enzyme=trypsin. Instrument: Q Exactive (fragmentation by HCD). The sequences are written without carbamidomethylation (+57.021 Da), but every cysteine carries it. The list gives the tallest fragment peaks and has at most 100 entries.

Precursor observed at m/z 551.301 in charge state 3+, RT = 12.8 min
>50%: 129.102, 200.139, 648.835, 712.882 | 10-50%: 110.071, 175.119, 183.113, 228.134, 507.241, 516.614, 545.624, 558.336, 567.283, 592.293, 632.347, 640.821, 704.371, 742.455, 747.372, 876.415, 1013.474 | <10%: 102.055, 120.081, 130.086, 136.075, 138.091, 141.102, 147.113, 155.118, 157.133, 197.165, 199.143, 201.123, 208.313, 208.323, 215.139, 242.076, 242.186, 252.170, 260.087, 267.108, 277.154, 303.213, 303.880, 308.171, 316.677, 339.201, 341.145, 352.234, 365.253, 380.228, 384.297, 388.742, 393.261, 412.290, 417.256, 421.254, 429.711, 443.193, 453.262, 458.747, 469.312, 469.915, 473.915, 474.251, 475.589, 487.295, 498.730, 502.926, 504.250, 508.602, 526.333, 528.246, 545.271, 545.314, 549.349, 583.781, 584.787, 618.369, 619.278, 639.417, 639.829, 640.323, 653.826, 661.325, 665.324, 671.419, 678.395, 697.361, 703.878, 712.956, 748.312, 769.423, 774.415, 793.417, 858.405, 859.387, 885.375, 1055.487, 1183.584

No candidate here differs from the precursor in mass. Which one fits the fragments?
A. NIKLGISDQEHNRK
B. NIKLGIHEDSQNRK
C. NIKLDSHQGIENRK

Candidate B: NIKLGIHEDSQNRK.

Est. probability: 0.99
Identified fragments:
  147.113 y1
  303.213 y2
  417.256 y3
  545.314 y4
  632.347 y5
  316.677 y5^2
  747.372 y6
  876.415 y7
  1013.474 y8
  507.241 y8^2
  1183.584 y10
  592.293 y10^2
  648.835 y11^2
  712.882 y12^2
  475.589 y12^3
  769.423 y13^2
  228.134 b2
  469.312 b4
  526.333 b5
  639.417 b6
  388.742 b7^2
  453.262 b8^2
  129.102 y1-H2O
  130.086 y1-NH3
  858.405 y7-H2O
  859.387 y7-NH3
  498.730 y8-NH3^2
  583.781 y10-NH3^2
  639.829 y11-H2O^2
  640.323 y11-NH3^2
  703.878 y12-H2O^2
  704.371 y12-NH3^2
  339.201 b3-NH3
  380.228 b7-NH3^2
  200.139 a2
  545.624 precursor-NH3^3
  242.186 IK internal
  267.108 HE internal
  308.171 GIH internal
  412.290 IKLG internal
  421.254 LGIH internal
  102.055 immonium E
  110.071 immonium H